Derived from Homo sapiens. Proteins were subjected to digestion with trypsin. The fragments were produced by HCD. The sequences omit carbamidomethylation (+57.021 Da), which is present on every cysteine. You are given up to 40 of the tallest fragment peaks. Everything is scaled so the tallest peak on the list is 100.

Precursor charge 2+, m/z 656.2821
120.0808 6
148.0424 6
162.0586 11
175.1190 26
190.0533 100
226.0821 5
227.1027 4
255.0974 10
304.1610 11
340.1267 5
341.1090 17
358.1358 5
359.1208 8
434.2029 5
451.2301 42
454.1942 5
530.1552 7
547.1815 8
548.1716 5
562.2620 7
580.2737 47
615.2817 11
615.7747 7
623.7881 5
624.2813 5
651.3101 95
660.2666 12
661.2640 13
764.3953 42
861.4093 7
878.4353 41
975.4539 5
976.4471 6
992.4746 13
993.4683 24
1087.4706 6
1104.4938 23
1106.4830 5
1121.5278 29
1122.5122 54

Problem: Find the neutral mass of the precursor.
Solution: M = (m/z − 1.00728) × 2 = 1310.550 Da.

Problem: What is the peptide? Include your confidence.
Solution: {"(carb)-M(ox)ENNLAEFER": "90%"}

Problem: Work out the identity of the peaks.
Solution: 175.12 is y1; 304.16 is y2; 451.23 is y3; 580.27 is y4; 651.31 is y5; 764.40 is y6; 878.44 is y7; 992.47 is y8; 1121.53 is y9; 548.17 is b4; 661.26 is b5; 434.20 is y3-NH3; 562.26 is y4-H2O; 861.41 is y7-NH3; 975.45 is y8-NH3; 1104.49 is y9-NH3; 340.13 is ENN-H2O internal; 358.14 is ENN internal; 120.08 is imm. F